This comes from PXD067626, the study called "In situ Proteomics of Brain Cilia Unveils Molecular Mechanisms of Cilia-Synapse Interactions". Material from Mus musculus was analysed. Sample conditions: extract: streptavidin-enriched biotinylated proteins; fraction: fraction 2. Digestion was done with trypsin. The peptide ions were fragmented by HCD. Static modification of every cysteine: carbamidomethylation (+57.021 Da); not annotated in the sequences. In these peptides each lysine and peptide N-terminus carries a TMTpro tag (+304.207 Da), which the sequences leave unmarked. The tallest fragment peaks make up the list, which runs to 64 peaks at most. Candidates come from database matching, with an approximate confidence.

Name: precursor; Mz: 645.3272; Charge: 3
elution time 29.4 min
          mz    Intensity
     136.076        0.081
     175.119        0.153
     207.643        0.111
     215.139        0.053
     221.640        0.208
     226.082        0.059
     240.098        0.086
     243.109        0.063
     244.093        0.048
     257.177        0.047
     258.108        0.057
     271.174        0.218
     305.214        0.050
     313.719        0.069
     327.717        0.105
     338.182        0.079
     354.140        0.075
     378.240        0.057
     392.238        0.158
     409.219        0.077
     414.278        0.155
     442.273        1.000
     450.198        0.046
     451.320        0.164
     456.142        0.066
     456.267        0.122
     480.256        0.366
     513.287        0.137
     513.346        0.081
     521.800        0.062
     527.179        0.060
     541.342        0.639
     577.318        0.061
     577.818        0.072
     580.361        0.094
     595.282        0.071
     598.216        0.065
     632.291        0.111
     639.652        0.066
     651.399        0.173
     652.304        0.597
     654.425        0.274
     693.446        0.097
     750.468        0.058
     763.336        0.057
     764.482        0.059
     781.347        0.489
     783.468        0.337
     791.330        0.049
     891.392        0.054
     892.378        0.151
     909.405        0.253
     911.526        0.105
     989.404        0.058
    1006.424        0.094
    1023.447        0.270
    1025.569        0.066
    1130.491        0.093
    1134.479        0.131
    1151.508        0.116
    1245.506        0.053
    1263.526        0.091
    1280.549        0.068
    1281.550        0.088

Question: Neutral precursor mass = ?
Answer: From (m/z − 1.00728) × 3 we get 1932.960 Da.

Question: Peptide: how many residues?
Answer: Peptide length = 14 residues.

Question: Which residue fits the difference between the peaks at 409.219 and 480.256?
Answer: The peaks are 71.037 apart, matching alanine (A) with residue mass 71.037.

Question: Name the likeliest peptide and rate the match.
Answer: HVLEQNQEGDAAYR
ID confidence: 99%

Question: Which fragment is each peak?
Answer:
ion	m/z
imm(Y)	136.076
y1	175.119
b1++	221.640
int(EQ-H2O)	240.098
int(QN)	243.109
int(GDA)	244.093
int(EQ)	258.108
b2++	271.174
intact tag	305.214
b3++	327.717
y2	338.182
b4++	392.238
y3	409.219
a1	414.278
b1	442.273
b5++	456.267
y4	480.256
b6++	513.287
a2	513.346
b2	541.342
b7++	577.318
b7++ M+1	577.818
y5	595.282
p-NH3+++	639.652
y6	652.304
b3	654.425
y7-H2O	763.336
y7	781.347
b4	783.468
y8-H2O	891.392
y8-NH3	892.378
y8	909.405
b5	911.526
y9-NH3	1006.424
y9	1023.447
b6	1025.569
y10-NH3	1134.479
y10	1151.508
y11-NH3	1263.526
y11	1280.549
y11 M+1	1281.550

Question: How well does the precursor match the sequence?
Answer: Error -0.9 ppm vs. calculated m/z 645.3278.

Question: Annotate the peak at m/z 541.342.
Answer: That peak, m/z 541.342, is b2: the first 2 residues (HV), charge 1+.

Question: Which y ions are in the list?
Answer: y1, y2, y3, y4, y5, y6, y7, y8, y9, y10 and y11.